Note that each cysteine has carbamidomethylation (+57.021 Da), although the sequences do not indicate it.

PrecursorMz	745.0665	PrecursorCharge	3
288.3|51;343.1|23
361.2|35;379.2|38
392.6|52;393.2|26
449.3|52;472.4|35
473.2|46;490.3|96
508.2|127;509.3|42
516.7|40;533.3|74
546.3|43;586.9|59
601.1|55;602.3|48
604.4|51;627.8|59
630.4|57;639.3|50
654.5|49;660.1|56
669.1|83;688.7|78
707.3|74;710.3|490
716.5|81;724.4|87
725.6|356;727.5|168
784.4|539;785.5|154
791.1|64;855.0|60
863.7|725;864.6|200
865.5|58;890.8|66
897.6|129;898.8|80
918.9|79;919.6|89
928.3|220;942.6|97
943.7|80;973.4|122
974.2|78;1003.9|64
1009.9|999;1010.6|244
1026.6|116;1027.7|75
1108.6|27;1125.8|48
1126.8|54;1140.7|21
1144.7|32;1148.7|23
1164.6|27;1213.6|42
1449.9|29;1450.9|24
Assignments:
ion	m/z
y(2) +LR	288.3
y(7)	784.4
y(8) +L	897.6
y(8)²⁺	449.3
y(9) +E	1026.6
y(10) +V	1125.8
y(15)²⁺	863.7
y(16)²⁺ +E	928.3
y(17)²⁺ +Y	1009.9
b(3) +SKY	379.2
b(4) +E	508.2
b(9)	1108.6
b(10)²⁺ +V	604.4
b(11)²⁺ +E	669.1
b(12) +L	1449.9
b(12)²⁺	725.6
b(17)²⁺	973.4
y(18)-H2O³⁺	710.3
b(3)-H2O	361.2
b(4)-H2O	490.3
b(12)-H2O²⁺ or y(18)³⁺	716.5
b(4) iso1	509.3
y(7) iso1	785.5
y(9) iso1	1027.7
b(12) iso1	1450.9
Candidates:
1. SKYEPLFDKVELPNGVELR, 0.99
PTMs: none
Theoretical neutral mass: 2232.1790 Da
Matched intensity: 64%
Backbone bonds with an ion: 8 of 18
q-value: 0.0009
From protein: NADH-dependent flavin oxidoreductase (NWMN_0826, A0A0H3KBS1)
Location: 3-21
Order taken from the database: S1-K2, P5-K9, P13-E17, L18-R19

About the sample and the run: The sample was obtained from Staphylococcus aureus subsp. aureus str. Newman. Peptides were generated by digestion with trypsin. The fragment scans are low resolution (about ±0.5 m/z).